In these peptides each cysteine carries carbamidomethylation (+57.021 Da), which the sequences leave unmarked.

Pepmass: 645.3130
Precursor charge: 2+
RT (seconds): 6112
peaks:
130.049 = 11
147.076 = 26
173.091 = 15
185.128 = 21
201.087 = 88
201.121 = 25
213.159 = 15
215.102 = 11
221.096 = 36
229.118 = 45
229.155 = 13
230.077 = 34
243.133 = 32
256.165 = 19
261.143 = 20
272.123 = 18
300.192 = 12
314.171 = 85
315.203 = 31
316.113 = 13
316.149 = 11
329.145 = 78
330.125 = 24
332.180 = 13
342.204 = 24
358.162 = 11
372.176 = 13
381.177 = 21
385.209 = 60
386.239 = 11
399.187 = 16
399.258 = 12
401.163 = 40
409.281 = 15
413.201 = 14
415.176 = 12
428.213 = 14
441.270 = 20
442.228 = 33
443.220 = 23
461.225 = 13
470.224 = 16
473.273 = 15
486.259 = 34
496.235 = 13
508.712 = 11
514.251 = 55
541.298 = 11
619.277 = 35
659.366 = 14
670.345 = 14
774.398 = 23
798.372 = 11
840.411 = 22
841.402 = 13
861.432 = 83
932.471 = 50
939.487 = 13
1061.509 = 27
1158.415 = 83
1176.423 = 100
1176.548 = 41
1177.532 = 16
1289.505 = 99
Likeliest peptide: IDEASDSVSAPAK (confident)
Formula: C53H88N14O23
Calculated mass: 1288.6147 Da
Intensity explained: 21%
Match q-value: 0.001
Protein: Thymidylate kinase (tmk, A0A0V8RZJ3)
Protein's organism: Schaalia odontolytica
Precursor neutral mass: 1288.611 Da
Termini: one end was not made by the enzyme
Assigned peaks: a2 201.121 | b2 229.118 | y3 315.203 | int(DEA) 316.113 | b3 358.162 | y4 386.239 | y5 473.273 | y7 659.366 | y8 774.398 | y9 861.432 | y10 932.471 | y11 1061.509 | y12 1176.548

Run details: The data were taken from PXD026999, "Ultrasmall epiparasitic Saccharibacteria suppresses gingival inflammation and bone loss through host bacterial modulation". The analysed material came from Schaalia odontolytica. Proteolysis: trypsin. For these measurements the instrument was Orbitrap Fusion.